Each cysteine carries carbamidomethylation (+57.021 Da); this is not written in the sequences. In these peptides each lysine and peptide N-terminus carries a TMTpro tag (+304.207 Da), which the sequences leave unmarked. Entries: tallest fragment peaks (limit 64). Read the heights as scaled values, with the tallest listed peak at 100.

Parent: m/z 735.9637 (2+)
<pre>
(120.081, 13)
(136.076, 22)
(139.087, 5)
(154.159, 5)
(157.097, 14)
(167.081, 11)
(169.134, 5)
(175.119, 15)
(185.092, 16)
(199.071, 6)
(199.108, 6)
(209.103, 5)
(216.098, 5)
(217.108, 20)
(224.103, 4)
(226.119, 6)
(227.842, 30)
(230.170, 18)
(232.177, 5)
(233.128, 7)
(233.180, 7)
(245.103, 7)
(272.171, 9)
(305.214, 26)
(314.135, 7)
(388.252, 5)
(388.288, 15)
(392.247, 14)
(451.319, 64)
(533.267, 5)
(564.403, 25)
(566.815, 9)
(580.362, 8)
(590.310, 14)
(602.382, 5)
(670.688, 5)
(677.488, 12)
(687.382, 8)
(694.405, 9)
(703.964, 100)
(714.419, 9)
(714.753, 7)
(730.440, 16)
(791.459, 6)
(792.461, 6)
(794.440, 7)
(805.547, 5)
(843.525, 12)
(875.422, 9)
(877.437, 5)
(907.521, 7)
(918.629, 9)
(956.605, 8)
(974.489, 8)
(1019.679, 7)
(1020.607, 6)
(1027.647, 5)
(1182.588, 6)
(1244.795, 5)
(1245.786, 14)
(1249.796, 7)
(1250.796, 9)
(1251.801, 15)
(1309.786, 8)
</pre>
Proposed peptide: M[+15.9949]TLQLIK - good
Modifications: oxidation on M1
Theoretical neutral mass: 1469.9137 Da
Backbone bonds with an ion: 6 of 6
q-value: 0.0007
Protein's organism: Homo sapiens
Measured neutral mass: 1469.913 Da
Order not shown by the fragments: none
Assignments:
703.964  precursor-CH4SO++
451.319  y(1)+
305.214  tag ion
564.403  y(2)+
730.440  b(4)-CH4SO+
677.488  y(3)+
843.525  b(5)-CH4SO+
918.629  y(5)+
956.605  b(6)-CH4SO+
907.521  b(5)+
794.440  b(4)+
1019.679  y(6)+
1020.607  b(6)+
805.547  y(4)+
602.382  b(3)-CH4SO+

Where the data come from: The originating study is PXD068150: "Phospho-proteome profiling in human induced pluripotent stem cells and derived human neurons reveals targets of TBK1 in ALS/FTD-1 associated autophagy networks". Sample source (organism): Homo sapiens. The sample: method: TMTpro 18-plex, Orbitrap HCD MS2. The proteins had been digested by trypsin. Fragmented using HCD.